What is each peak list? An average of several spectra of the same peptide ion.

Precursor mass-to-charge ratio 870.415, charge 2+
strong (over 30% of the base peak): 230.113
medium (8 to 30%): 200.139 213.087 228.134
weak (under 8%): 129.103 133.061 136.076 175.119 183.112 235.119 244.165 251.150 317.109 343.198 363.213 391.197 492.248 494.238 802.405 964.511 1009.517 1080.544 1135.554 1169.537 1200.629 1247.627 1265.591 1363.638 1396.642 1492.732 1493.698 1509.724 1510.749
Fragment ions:
- 230.113: y2+
- 200.139: a2+
- 228.134: b2+
- 213.087: y2-NH3+
- 136.076: Imm-Y
- 133.061: y1+
- 391.197: b3+
- 343.198: y3+
- 1009.517: b8+
- 1493.698: b13-NH3+
- 1265.591: b11-NH3+
- 492.248: b4+
- 1080.544: b9+
Top hit: NLYTFKNQASN(+0.98)DLPN
Certainty: 0.98
Alternative assignments: none close
Formula: C76H114N20O27; Matched intensity: 79%; Bonds covered: 8 of 14; Species: Escherichia coli

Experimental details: Biological source: Escherichia coli. Fragmentation: HCD.